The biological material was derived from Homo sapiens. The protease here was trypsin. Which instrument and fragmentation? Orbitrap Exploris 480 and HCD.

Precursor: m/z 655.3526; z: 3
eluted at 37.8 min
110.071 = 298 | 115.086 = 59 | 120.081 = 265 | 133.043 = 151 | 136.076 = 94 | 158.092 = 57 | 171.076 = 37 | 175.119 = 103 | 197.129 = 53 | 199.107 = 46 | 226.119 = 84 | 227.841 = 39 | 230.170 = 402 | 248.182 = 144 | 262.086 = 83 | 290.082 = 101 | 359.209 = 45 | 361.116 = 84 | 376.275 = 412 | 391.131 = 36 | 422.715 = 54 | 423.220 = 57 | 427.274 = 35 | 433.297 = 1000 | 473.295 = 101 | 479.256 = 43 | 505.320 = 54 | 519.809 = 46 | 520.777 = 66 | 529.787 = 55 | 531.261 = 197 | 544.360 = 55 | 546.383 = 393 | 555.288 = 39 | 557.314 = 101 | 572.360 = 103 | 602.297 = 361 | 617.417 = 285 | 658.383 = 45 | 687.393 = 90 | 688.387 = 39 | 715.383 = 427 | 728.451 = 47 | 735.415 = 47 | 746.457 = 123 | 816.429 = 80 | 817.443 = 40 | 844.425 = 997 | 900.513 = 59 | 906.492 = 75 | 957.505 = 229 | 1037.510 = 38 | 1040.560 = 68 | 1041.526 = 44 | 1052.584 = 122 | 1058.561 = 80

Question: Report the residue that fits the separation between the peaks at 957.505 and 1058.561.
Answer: The spacing of 101.056 matches threonine (T), whose residue mass is 101.048.

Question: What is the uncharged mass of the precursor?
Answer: Mass (neutral) 1963.036 Da, computed as (m/z − 1.00728) × 3.

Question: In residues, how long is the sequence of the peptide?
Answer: It contains 14 residues.

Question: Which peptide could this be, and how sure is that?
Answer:
* (tmt)-EGDALELTC(cam)EAIGK(tmt), 0.99

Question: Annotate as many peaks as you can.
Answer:
133.04	immonium C(cam)
230.17	tag ion
262.09	int(TC(cam))
290.08	int(C(cam)E)
359.21	b1
361.12	int(C(cam)EA)
376.28	y1
391.13	int(TC(cam)E)
433.30	y2
531.26	b3
546.38	y3
602.30	b4
617.42	y4
715.38	b5
728.45	y5-18
746.46	y5
816.43	a6
844.43	b6
906.49	y6
957.51	b7
1058.56	b8